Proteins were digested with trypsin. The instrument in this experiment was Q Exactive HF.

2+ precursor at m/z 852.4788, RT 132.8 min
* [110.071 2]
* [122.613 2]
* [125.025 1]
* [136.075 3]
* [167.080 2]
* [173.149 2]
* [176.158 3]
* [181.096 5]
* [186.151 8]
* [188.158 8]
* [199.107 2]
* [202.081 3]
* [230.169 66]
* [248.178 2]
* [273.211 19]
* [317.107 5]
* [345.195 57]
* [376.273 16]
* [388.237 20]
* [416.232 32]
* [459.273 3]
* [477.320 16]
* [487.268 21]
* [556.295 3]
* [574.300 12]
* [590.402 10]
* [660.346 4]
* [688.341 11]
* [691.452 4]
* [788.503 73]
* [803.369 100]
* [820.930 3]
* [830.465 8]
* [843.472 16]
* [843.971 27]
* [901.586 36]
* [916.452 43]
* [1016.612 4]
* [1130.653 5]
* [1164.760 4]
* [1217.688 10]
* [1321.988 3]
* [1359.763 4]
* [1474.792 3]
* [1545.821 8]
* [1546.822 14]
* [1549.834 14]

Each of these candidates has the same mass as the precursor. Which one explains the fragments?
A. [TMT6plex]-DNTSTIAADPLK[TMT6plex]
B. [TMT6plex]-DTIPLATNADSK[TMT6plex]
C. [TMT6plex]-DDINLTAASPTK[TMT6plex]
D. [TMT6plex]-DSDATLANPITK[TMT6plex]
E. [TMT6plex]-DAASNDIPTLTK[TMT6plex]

The answer is E, [TMT6plex]-DAASNDIPTLTK[TMT6plex].

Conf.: firm, 99%
Labelled peaks: internal PT-H2O 181.096; internal PT 199.107; internal SN 202.081; whole tag 230.169; internal SND 317.107; b1 345.195; y1 376.273; a2 388.237; b2 416.232; a3 459.273; y2 477.320; b3 487.268; b4-H2O 556.295; b4 574.300; y3 590.402; a5 660.346; b5 688.341; y4 691.452; y5 788.503; b6 803.369; p-H2O++ 843.472; p-NH3++ 843.971; y6 901.586; b7 916.452; y7 1016.612; y8 1130.653; y9 1217.688; y11 1359.763